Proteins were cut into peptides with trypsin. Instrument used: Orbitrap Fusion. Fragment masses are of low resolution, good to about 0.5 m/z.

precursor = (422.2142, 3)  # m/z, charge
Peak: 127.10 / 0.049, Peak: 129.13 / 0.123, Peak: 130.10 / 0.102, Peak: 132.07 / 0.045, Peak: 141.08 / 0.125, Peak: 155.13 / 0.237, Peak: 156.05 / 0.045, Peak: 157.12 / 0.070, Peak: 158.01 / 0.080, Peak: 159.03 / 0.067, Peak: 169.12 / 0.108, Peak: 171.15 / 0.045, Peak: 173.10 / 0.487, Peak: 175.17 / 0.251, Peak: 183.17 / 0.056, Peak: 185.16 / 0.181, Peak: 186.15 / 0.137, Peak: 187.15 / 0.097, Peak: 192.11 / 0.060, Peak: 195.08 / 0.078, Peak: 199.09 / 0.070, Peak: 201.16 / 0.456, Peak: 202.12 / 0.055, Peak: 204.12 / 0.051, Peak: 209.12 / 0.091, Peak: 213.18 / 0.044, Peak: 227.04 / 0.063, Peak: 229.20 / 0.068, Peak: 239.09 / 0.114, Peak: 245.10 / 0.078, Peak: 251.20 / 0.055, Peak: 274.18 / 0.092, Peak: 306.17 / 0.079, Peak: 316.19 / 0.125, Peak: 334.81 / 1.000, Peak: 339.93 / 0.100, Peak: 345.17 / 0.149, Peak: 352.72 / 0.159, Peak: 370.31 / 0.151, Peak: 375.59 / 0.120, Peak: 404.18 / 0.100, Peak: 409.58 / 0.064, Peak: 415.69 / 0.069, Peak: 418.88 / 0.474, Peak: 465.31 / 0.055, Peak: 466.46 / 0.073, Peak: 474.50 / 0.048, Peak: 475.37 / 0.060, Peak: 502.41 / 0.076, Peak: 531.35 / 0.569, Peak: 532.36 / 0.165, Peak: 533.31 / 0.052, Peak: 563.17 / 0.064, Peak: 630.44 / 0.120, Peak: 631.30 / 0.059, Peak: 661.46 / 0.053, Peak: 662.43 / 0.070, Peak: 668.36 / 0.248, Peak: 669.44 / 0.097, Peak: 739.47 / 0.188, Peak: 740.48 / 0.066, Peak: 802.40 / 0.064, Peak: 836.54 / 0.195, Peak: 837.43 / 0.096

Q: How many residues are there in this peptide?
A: 12 amino acid residues.

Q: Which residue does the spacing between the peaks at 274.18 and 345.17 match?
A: The spacing comes out at 70.99. That corresponds to alanine (A), residue mass 71.04.

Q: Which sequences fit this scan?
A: AEDLPAHGEAVR
Conf.: 99%

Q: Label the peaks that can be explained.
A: {"157.12": "y1-H2O", "173.10": "a2", "175.17": "y1", "183.17": "b2-H2O", "201.16": "b2", "274.18": "y2", "316.19": "b3", "334.81": "y6++", "345.17": "y3", "370.31": "y7++", "418.88": "y8++", "475.37": "y9++", "531.35": "y5", "532.36": "y5 isotope", "668.36": "y6", "669.44": "y6 isotope", "739.47": "y7", "740.48": "y7 isotope", "836.54": "y8", "837.43": "y8 isotope"}

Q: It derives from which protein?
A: Histidinol dehydrogenase (hisD, A0QX81), residues 429 to 440.